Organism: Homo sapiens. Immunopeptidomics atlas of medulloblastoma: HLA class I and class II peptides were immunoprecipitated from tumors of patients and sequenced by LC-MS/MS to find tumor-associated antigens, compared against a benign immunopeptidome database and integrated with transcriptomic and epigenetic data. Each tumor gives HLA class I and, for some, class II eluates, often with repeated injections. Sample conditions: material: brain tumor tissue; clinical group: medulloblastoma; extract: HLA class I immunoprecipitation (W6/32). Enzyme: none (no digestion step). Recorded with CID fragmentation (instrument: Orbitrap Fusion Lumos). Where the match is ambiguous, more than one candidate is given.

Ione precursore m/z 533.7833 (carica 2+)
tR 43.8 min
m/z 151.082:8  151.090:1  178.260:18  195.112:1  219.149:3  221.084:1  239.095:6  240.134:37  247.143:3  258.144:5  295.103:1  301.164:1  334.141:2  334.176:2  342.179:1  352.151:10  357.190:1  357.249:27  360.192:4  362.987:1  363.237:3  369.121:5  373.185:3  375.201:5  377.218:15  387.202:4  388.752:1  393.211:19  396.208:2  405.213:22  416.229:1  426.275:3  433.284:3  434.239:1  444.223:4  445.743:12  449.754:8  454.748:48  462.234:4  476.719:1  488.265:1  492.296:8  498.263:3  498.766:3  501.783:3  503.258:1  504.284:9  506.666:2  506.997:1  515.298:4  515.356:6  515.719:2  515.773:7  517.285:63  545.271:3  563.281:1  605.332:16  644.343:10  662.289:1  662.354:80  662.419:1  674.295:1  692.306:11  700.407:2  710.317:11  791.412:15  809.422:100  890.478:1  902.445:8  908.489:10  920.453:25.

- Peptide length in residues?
  The peptide has 10 residues.

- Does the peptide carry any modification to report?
  Yes. Modification(s): oxidation on M7.

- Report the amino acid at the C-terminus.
  That is lysine (K).

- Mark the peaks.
  357.25 (y3 +PLK), 504.28 (y4 +M[+15.9949]), 605.33 (y5 +T), 662.35 (y6 +G), 809.42 (y7 +F), 908.49 (y8 +V), 454.75 (y8^2), 498.26 (y9^2 +S), 258.14 (b3 +ASV), 405.21 (b4 +F), 462.23 (b5 +G), 563.28 (b6 +T), 710.32 (b7 +M[+15.9949]), 920.45 (b9 +PL), 644.34 (y6-H2O), 791.41 (y7-H2O), 396.21 (y7-H2O^2), 890.48 (y8-H2O), 445.74 (y8-H2O^2), 240.13 (b3-H2O), 387.20 (b4-H2O), 444.22 (b5-H2O), 545.27 (b6-H2O), 692.31 (b7-H2O), 902.45 (b9-H2O), 377.22 (a4), 434.24 (a5), 501.78 (parent-CH4SO^2), 219.15 (internal VF-CO), 247.14 (internal VF), 334.18 (internal SVF), 498.77 (y9^2 isotope)

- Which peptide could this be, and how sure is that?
  1) ASVFGTM[+15.9949]PLK (firm)

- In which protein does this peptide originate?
  Exostosin-2 (EXT2, Q93063), residues 681 to 690.